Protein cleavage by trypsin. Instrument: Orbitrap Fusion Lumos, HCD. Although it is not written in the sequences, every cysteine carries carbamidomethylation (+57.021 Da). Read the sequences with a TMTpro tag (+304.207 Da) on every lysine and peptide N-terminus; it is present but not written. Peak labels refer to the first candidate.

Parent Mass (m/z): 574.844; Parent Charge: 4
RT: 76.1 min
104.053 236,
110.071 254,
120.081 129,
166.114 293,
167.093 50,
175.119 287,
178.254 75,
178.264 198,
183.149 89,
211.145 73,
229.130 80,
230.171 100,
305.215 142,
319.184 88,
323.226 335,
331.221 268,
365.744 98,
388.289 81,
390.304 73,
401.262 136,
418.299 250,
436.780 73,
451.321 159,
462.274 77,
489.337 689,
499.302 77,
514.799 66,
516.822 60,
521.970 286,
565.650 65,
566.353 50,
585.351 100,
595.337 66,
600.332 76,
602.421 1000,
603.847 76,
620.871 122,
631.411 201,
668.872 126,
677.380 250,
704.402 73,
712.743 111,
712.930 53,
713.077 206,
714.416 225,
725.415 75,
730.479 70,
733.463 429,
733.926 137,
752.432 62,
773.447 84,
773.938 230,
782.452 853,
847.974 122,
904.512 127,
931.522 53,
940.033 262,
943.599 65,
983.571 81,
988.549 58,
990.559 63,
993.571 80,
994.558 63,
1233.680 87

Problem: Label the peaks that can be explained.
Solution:
m/z 175.119: y1 +R
m/z 331.221: y2 +R
m/z 166.114: y2^2
m/z 603.847: y7^2
m/z 677.380: y8^2 +F
m/z 733.926: y9^2 +L
m/z 782.452: y10^2 +P
m/z 521.970: y10^3
m/z 847.974: y11^2 +M
m/z 565.650: y11^3
m/z 904.512: y12^2 +L
m/z 940.033: y13^2 +A
m/z 418.299: b1 +I
m/z 489.337: b2 +A
m/z 602.421: b3 +L
m/z 733.463: b4 +M
m/z 943.599: b6 +PL
m/z 983.571: b12^2
m/z 990.559: y5-NH3
m/z 595.337: y7-NH3^2
m/z 668.872: y8-NH3^2
m/z 725.415: y9-NH3^2
m/z 773.447: y10-H2O^2
m/z 773.938: y10-NH3^2
m/z 931.522: y13-NH3^2
m/z 390.304: a1
m/z 183.149: PL-CO internal
m/z 211.145: PL internal
m/z 104.053: immonium M
m/z 120.081: immonium F
m/z 305.215: tag ion

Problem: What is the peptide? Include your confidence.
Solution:
* IALMPLFQAEKDRR [99%]

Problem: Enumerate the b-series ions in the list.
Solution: b1, b2, b3, b4, b6 and b12.

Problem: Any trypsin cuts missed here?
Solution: 2 skipped, after K11 and R13.